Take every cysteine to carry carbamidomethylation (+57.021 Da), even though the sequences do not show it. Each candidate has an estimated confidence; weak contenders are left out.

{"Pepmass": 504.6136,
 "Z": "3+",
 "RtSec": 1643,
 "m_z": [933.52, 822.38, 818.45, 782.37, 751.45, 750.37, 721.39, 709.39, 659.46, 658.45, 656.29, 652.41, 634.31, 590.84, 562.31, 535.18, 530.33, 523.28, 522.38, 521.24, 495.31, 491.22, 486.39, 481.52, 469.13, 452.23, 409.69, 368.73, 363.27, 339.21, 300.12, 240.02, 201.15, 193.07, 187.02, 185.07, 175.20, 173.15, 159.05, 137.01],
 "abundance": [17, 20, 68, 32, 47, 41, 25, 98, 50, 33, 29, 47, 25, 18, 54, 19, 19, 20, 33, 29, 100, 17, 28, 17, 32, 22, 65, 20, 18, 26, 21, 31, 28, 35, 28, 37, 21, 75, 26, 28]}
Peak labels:
y1	185.07
y4	521.24
y5	634.31
y6	721.39
y7	818.45
y7(2+)	409.69
y8	933.52
y9(2+)	535.18
y11(2+)	656.29
b2	201.15
y10-H2O(2+)	590.84
a2	173.15
Hits:
1) SILEK(+8)DPSIHQAR(+10)	99%
Explained intensity: 31%
Bond coverage: 8 of 12
From protein: Tetratricopeptide repeat protein 1 (TTC1, Q99614)
Precursor neutral mass: 1510.819 Da
Order not fixed by the main ion series: S1-I2, L3-E4, H10-A12

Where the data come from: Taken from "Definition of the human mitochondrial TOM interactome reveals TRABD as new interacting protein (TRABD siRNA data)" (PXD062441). The sample originates from Homo sapiens. Conditions of this sample: strain: HEK293 Flp-In T-REx; material: whole cell lysate; medium: SILAC DMEM high glucose with 10% dialyzed FBS; time: 72 h after siRNA transfection; silac mix: TRABD siRNA versus non-targeting siRNA. Protease used: trypsin. For these measurements the instrument was Orbitrap Ascend and fragmentation was done by HCD. The fragment scans are low resolution (about ±0.5 m/z).